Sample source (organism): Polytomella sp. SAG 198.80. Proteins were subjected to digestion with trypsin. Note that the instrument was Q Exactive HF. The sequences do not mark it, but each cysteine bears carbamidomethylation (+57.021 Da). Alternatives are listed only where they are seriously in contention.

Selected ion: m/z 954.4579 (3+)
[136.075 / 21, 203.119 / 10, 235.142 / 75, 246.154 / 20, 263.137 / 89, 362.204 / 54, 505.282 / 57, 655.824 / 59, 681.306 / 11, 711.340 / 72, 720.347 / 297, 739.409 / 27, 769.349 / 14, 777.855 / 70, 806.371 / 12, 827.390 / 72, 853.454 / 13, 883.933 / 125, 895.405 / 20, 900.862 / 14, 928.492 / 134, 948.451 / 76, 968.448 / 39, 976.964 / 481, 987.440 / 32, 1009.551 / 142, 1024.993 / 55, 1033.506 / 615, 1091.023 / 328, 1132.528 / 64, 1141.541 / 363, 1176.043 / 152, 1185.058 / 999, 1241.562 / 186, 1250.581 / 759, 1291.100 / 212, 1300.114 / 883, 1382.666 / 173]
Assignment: YVVMSTDLGELVDEGEDNRHKVEAR - 99%
Matched intensity: 94%; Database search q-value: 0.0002; Protein match: UspA domain-containing protein (PPAR00522_LOCUS14004, A0A7S0VC41); Neutral mass: 2860.352 Da; Order taken from the database: Y1-V2, G15-D17, N18-R19, H20-E23, A24-R25
Matched peaks:
| m/z | ion |
|---|---|
| 246.15 | y2 |
| 739.41 | y6 |
| 1009.55 | y8 |
| 505.28 | y8 2+ |
| 655.82 | y11 2+ |
| 720.35 | y12 2+ |
| 777.86 | y13 2+ |
| 827.39 | y14 2+ |
| 883.93 | y15 2+ |
| 948.45 | y16 2+ |
| 976.96 | y17 2+ |
| 1033.51 | y18 2+ |
| 1091.02 | y19 2+ |
| 1141.54 | y20 2+ |
| 1185.06 | y21 2+ |
| 1250.58 | y22 2+ |
| 1300.11 | y23 2+ |
| 263.14 | b2 |
| 362.20 | b3 |
| 711.34 | y12-H2O 2+ |
| 769.35 | y13-NH3 2+ |
| 968.45 | y17-NH3 2+ |
| 1024.99 | y18-NH3 2+ |
| 1132.53 | y20-H2O 2+ |
| 1176.04 | y21-H2O 2+ |
| 1241.56 | y22-H2O 2+ |
| 1291.10 | y23-H2O 2+ |
| 235.14 | a2 |
| 136.08 | imm. Y |